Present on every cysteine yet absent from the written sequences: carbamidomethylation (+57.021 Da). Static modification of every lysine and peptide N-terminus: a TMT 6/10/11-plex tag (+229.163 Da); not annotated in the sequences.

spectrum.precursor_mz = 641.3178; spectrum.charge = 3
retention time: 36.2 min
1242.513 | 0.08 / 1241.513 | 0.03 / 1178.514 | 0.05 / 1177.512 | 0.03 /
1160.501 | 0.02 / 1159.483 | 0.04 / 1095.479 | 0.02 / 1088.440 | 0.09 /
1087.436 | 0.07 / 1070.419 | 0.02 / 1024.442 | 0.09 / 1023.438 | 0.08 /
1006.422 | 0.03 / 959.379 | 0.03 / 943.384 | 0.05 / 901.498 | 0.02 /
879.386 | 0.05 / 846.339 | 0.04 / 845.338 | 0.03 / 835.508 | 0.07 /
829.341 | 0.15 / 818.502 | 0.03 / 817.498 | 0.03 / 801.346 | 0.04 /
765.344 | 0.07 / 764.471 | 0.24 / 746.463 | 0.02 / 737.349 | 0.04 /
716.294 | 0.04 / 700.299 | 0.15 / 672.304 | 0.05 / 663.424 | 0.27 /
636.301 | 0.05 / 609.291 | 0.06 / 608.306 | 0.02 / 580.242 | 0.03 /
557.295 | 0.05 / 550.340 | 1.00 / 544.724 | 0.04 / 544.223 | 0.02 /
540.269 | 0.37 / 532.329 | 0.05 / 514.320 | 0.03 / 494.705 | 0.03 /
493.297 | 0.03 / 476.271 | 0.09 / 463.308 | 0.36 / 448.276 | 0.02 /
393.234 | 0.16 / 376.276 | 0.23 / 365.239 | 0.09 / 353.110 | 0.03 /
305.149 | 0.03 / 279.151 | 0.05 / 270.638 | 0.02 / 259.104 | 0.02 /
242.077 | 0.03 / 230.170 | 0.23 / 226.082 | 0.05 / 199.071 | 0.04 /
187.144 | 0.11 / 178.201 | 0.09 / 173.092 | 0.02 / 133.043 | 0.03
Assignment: YM(diox)CENQATISSK, 0.90
Modifications: dioxidation on M2 | Formula: C74[13C]8H134N18[15N]2O28S2 | Monoisotopic mass: 1920.9327 Da | Precursor error: -0.6 ppm | Share of listed intensity explained: 57% | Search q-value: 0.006 | Protein: Albumin (Alb, P07724) | Protein positions: 287-298 | Organism: Mus musculus | Neutral mass: 1920.932 Da | Stretches of unproven order: M2-C3
Peak assignments:
1242.513 | 0.08 <unassigned> / 1241.513 | 0.03 <b_8-H2O> / 1178.514 | 0.05 <unassigned> / 1177.512 | 0.03 <unassigned> /
1160.501 | 0.02 <unassigned> / 1159.483 | 0.04 <unassigned> / 1095.479 | 0.02 <unassigned> / 1088.440 | 0.09 <b_6 isotope> /
1087.436 | 0.07 <b_6> / 1070.419 | 0.02 <b_6-NH3> / 1024.442 | 0.09 <unassigned> / 1023.438 | 0.08 <unassigned> /
1006.422 | 0.03 <unassigned> / 959.379 | 0.03 <b_5> / 943.384 | 0.05 <unassigned> / 901.498 | 0.02 <unassigned> /
879.386 | 0.05 <unassigned> / 846.339 | 0.04 <b_4 isotope> / 845.338 | 0.03 <b_4> / 835.508 | 0.07 <y_6> /
829.341 | 0.15 <unassigned> / 818.502 | 0.03 <unassigned> / 817.498 | 0.03 <y_6-H2O> / 801.346 | 0.04 <unassigned> /
765.344 | 0.07 <unassigned> / 764.471 | 0.24 <y_5> / 746.463 | 0.02 <y_5-H2O> / 737.349 | 0.04 <unassigned> /
716.294 | 0.04 <b_3> / 700.299 | 0.15 <unassigned> / 672.304 | 0.05 <unassigned> / 663.424 | 0.27 <y_4> /
636.301 | 0.05 <unassigned> / 609.291 | 0.06 <unassigned> / 608.306 | 0.02 <unassigned> / 580.242 | 0.03 <unassigned> /
557.295 | 0.05 <unassigned> / 550.340 | 1.00 <y_3> / 544.724 | 0.04 <unassigned> / 544.223 | 0.02 <unassigned> /
540.269 | 0.37 <unassigned> / 532.329 | 0.05 <y_3-H2O> / 514.320 | 0.03 <unassigned> / 494.705 | 0.03 <unassigned> /
493.297 | 0.03 <unassigned> / 476.271 | 0.09 <unassigned> / 463.308 | 0.36 <y_2> / 448.276 | 0.02 <unassigned> /
393.234 | 0.16 <b_1> / 376.276 | 0.23 <y_1> / 365.239 | 0.09 <a_1> / 353.110 | 0.03 <unassigned> /
305.149 | 0.03 <unassigned> / 279.151 | 0.05 <unassigned> / 270.638 | 0.02 <unassigned> / 259.104 | 0.02 <unassigned> /
242.077 | 0.03 <unassigned> / 230.170 | 0.23 <cleaved tag> / 226.082 | 0.05 <unassigned> / 199.071 | 0.04 <unassigned> /
187.144 | 0.11 <unassigned> / 178.201 | 0.09 <unassigned> / 173.092 | 0.02 <int AT> / 133.043 | 0.03 <imm(C(cam))>

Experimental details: The analysed material came from Mus musculus. Enzyme: trypsin. The instrument was Orbitrap Fusion Lumos, and the fragmentation method was HCD.